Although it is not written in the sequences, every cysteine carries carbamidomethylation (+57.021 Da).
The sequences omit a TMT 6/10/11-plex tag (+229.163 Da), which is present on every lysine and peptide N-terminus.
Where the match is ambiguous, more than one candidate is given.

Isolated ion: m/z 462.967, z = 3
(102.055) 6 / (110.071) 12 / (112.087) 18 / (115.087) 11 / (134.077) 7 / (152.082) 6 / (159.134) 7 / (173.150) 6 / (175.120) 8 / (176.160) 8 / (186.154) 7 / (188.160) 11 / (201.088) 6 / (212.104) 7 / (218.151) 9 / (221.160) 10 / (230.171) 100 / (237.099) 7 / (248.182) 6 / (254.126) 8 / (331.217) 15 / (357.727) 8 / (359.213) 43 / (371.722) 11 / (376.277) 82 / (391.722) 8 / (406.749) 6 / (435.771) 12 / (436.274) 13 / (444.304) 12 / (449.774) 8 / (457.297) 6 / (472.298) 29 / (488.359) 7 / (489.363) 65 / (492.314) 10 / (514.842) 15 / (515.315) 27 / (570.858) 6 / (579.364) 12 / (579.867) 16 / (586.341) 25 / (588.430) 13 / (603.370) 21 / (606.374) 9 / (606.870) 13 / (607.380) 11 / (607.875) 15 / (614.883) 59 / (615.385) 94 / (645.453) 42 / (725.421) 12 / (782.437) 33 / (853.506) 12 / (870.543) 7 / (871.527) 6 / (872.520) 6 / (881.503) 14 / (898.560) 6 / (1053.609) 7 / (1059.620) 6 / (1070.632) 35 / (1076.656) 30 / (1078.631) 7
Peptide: ELNRGVIK
How sure: firm
Mods: only the fixed ones | Chemical formula: C56[13C]8H113N15[15N]2O16 | Monoisotopic mass: 1385.8760 Da | Explained intensity: 49% | From protein: Heterochromatin protein 1-binding protein 3 (Hp1bp3, Q3B7C1) | Protein's organism: Mus musculus | Observed mass: 1385.879 Da | Residues whose order the peaks leave open: none
Marked peaks: 376.28 [y1+] | 489.36 [y2+] | 588.43 [y3+] | 645.45 [y4+] | 514.84 [y7++] | 359.21 [b1+] | 472.30 [b2+] | 586.34 [b3+] | 371.72 [b4++] | 449.77 [b6++] | 898.56 [y6-NH3+] | 725.42 [b4-NH3+] | 782.44 [b5-NH3+] | 391.72 [b5-NH3++] | 881.50 [b6-NH3+] | 331.22 [a1+] | 444.30 [a2+] | 457.30 [parent-NH3+++] | 102.06 [immonium E] | 112.09 [immonium R-NH3] | 230.17 [cleaved tag]

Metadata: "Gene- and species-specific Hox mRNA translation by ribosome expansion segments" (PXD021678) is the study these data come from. In terms of species, the sample is from Mus musculus. Conditions of this sample: strain: C3H/10T1/2; material: cell lysate; extract: 4xS1m aptamer RNA pulldown, RNase A eluate. Digestion: trypsin. Measured on LTQ Orbitrap Elite (HCD).